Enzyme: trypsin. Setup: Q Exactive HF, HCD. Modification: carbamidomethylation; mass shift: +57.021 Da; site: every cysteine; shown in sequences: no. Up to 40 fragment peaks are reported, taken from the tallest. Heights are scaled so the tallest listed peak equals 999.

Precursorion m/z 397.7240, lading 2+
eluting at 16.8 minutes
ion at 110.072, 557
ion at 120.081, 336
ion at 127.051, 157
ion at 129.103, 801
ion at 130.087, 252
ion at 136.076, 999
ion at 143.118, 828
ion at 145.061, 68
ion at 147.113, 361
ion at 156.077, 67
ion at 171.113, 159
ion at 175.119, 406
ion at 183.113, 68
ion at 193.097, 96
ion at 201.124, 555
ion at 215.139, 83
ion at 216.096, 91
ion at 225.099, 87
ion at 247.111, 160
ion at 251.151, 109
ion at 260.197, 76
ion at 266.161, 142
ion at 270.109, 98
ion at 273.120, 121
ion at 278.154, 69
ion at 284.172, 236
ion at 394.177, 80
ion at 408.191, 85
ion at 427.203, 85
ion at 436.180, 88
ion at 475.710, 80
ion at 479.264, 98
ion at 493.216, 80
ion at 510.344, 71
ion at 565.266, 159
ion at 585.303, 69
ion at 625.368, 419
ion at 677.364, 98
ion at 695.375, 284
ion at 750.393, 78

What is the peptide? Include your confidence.
VGTNYIK
Match confidence: 95%

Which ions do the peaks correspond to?
129.103 is a2, 130.087 is y1-NH3, 136.076 is imm. Y, 147.113 is y1, 260.197 is y2, 273.120 is internal GTN, 436.180 is internal GTNY, 677.364 is y6-H2O, 695.375 is y6

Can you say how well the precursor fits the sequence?
Calculated m/z: 397.7240; error: +0.1 ppm.

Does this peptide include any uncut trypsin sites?
No.